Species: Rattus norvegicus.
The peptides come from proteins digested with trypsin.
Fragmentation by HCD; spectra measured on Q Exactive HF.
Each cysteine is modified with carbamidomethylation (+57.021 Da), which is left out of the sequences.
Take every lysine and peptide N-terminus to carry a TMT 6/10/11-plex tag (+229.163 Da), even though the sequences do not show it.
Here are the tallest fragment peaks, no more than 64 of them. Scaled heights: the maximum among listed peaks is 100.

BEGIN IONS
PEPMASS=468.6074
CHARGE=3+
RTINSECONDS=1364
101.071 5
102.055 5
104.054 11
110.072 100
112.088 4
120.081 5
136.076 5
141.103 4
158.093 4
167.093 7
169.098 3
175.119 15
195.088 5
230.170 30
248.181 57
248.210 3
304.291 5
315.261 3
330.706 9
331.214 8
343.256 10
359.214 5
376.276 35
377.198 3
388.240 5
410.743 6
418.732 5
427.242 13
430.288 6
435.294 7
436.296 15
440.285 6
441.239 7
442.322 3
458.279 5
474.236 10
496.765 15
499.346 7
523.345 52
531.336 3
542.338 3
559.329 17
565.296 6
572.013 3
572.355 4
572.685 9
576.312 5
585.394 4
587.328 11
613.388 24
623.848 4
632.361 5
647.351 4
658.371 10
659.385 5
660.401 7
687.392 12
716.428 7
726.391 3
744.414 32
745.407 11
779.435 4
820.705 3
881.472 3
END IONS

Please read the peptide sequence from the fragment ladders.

Given a precursor m/z of 468.6074 and a charge of 3+, the neutral mass equals 1402.800 Da.

From a start of water plus a proton (19.018), the y ions read from the C-terminal end:
y1 376.276: +357.258 = K(+229.16)
y2 523.345: +147.069 = F
y3 660.401: +137.056 = H
Last y -> MH+ (whole peptide): 743.41 = a stretch of undetermined residues

In the b series, reading runs from the N-terminus and begins at a proton (1.007):
b1 343.256: +342.249 = L/I with the terminal +229.16
b2 430.288: +87.032 = S
b3 559.329: +129.041 = E
b4 687.392: +128.063 = Q
b5 744.414: +57.022 = G
b6 881.472: +137.058 = H
Delta (MH+ - H2O - last b): 504.33 = a gap that could be F + K(+229.16)

Peptide match LSEQGHFK; calc. mass 1402.797 Da. The steps do not tell L from I, so the letters chosen there are not shown by the ladders.

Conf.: secure, 99%
Peak labels:
* 101.071 = imm Q
* 102.055 = imm E
* 110.072 = imm H
* 120.081 = imm F
* 167.093 = internal GH-CO
* 195.088 = internal GH
* 230.170 = whole tag
* 315.261 = a(1)
* 330.706 = y(3)++
* 343.256 = b(1)
* 359.214 = y(4)++
* 376.276 = y(1)
* 430.288 = b(2)
* 441.239 = b(6)++
* 523.345 = y(2)
* 531.336 = a(3)
* 559.329 = b(3)
* 660.401 = y(3)
* 687.392 = b(4)
* 726.391 = b(5)-H2O
* 744.414 = b(5)
* 881.472 = b(6)